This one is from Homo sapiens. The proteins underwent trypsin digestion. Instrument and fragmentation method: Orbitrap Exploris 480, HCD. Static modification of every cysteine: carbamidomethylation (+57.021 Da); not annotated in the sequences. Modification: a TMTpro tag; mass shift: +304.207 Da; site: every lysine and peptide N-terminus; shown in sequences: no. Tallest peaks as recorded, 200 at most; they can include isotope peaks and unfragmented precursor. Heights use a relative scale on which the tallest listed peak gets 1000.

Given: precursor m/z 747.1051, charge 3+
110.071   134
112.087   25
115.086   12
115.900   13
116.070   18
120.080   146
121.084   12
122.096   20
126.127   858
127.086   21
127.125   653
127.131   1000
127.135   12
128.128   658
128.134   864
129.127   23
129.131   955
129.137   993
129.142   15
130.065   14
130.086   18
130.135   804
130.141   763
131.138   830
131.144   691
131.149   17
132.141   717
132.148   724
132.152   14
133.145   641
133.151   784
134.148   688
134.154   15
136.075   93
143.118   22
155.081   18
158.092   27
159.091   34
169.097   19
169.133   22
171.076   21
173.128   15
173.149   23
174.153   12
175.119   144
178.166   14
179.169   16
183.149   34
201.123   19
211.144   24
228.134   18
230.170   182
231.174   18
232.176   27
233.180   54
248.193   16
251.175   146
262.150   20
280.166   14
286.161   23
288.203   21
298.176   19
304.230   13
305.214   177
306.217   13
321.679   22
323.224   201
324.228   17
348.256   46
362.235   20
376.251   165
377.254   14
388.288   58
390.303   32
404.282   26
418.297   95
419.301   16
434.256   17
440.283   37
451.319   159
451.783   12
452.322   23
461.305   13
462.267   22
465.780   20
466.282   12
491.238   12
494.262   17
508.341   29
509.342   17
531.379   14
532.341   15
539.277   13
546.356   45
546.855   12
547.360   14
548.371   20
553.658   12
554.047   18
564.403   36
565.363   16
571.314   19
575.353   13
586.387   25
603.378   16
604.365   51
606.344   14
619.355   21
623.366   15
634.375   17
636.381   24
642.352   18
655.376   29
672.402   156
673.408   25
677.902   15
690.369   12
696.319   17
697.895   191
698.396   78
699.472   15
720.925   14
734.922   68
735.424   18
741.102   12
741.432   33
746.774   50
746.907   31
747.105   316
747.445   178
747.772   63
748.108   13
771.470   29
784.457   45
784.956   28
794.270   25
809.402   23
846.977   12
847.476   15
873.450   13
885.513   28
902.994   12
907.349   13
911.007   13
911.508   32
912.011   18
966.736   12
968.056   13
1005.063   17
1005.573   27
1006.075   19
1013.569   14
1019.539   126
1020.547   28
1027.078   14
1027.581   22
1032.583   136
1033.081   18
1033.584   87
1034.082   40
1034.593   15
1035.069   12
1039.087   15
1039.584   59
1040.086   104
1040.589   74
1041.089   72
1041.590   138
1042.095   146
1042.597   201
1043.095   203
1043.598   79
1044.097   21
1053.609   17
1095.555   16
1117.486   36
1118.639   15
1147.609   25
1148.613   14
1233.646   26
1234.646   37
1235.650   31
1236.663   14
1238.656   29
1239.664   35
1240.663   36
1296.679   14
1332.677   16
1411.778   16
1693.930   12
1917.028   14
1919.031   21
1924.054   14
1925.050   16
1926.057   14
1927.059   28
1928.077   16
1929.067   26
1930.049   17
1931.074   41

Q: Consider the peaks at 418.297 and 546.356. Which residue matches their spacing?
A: The gap equals 128.059 and corresponds to glutamine (Q), which has a residue mass of 128.059.

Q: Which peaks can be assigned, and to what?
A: 175.119 -> y1+ +R | 262.150 -> y2+ +S | 462.267 -> y4+ +SI | 575.353 -> y5+ +L | 672.402 -> y6+ +P | 771.470 -> y7+ +V | 885.513 -> y8+ +N | 1032.583 -> y9+ +F | 1147.609 -> y10+ +D | 847.476 -> y13++ +GGK | 911.508 -> y14++ +Q | 418.297 -> b1+ +L | 546.356 -> b2+ +Q | 603.378 -> b3+ +G | 604.365 -> b6++ +GKD | 677.902 -> b7++ +F | 734.922 -> b8++ +N | 784.457 -> b9++ +V | 158.092 -> y1-NH3+ | 655.376 -> y6-NH3+ | 434.256 -> y8-H2O++ | 902.994 -> y14-NH3++ | 390.303 -> a1+ | 741.102 -> precursor-H2O+++ | 741.432 -> precursor-NH3+++ | 747.105 -> precursor+++ | 280.166 -> PLS-H2O internal | 298.176 -> PLS internal | 112.087 -> Imm-R-NH3 | 120.080 -> Imm-F | 305.214 -> cleaved tag | 126.127 -> reporter ion | 127.125 -> reporter ion | 127.131 -> reporter ion | 127.135 -> reporter ion | 128.128 -> reporter ion | 128.134 -> reporter ion | 129.127 -> reporter ion | 129.131 -> reporter ion | 129.137 -> reporter ion | 129.142 -> reporter ion | 130.135 -> reporter ion | 130.141 -> reporter ion | 131.138 -> reporter ion | 131.144 -> reporter ion | 131.149 -> reporter ion | 132.141 -> reporter ion | 132.148 -> reporter ion | 132.152 -> reporter ion | 133.145 -> reporter ion | 133.151 -> reporter ion | 134.148 -> reporter ion | 134.154 -> reporter ion | 121.084 -> Imm-F 13C | 306.217 -> cleaved tag 13C | 419.301 -> b1+ 13C | 547.360 -> b2+ 13C | 673.408 -> y6+ 13C | 735.424 -> b8++ 13C | 747.445 -> precursor+++ 13C | 784.956 -> b9++ 13C | 912.011 -> y14++ 13C | 1033.584 -> y9+ 13C | 1034.593 -> y9+ 13C2 | 1148.613 -> y10+ 13C

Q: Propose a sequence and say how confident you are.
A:
1. LQGGKDFNVPLSISR - high, 99%

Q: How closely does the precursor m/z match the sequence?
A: The error is -2.1 ppm relative to the theoretical m/z of 747.1067.

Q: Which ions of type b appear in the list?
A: b1, b2, b3, b6, b7, b8 and b9.

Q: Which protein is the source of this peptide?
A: PDZ and LIM domain protein 7 (PDLIM7, Q9NR12), residues 18 to 32.